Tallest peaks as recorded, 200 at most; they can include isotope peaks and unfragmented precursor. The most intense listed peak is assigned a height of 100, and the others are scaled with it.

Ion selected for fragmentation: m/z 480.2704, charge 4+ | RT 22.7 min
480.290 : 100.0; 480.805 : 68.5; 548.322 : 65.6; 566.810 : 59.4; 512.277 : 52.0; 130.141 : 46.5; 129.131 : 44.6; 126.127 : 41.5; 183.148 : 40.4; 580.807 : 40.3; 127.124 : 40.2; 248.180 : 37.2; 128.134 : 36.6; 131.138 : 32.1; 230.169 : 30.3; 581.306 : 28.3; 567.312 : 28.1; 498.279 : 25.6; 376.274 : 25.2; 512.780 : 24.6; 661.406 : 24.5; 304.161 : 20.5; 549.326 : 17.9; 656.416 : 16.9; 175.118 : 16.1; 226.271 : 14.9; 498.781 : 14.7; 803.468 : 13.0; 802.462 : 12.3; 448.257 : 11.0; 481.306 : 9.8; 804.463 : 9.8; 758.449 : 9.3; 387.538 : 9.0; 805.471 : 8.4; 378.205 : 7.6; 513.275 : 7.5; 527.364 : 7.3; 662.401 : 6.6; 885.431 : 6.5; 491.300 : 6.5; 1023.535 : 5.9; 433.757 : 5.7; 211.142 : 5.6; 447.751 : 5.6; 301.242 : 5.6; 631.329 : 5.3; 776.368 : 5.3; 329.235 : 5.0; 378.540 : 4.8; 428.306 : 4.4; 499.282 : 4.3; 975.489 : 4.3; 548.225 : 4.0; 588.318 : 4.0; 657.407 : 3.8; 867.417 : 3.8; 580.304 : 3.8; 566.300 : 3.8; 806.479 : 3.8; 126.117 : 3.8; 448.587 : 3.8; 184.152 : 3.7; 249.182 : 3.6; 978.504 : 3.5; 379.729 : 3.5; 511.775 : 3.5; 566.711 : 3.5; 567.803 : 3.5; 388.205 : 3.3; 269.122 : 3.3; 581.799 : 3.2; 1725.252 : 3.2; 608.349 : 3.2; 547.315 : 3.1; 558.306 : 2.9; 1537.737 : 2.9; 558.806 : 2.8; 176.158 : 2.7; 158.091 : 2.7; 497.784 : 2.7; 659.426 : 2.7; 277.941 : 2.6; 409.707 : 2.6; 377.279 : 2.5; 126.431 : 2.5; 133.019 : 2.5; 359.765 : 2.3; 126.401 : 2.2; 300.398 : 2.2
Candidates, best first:
1. TK[TMT6plex]YGSQEHPIGDK[TMT6plex] | strong, 90%
Formula: C79[13C]8H138N20[15N]2O26 | Calculated monoisotopic mass: 1917.0362 Da | Precursor mass error: +8.5 ppm | Matched intensity: 47% | Residues the ladder does not order: T1-Q6
Ions assigned: 548.32 y3, 512.28 b7²⁺, 130.14 reporter ion, 129.13 reporter ion, 126.13 reporter ion, 580.81 b8²⁺, 127.12 reporter ion, 128.13 reporter ion, 131.14 reporter ion, 230.17 cleaved tag, 581.31 b8²⁺ 13C, 376.27 y1, 512.78 b7²⁺ 13C, 661.41 y4, 549.33 y3 13C, 448.26 y6²⁺, 758.45 y5, 387.54 b8³⁺, 491.30 y2, 1023.54 b7, 447.75 b6²⁺, 126.12 reporter ion, 379.73 y5²⁺, 567.80 y8-H2O²⁺, 377.28 y1 13C

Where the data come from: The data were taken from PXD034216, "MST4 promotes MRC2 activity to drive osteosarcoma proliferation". This sample is of Homo sapiens origin. Experimental condition: strain: SaOS-2; material: osteosarcoma cells; tmt mix: MST4 overexpression and empty vector control, three replicates each. Enzymatic digestion was performed using trypsin. Instrument used: Orbitrap Fusion. Fragmentation used: HCD.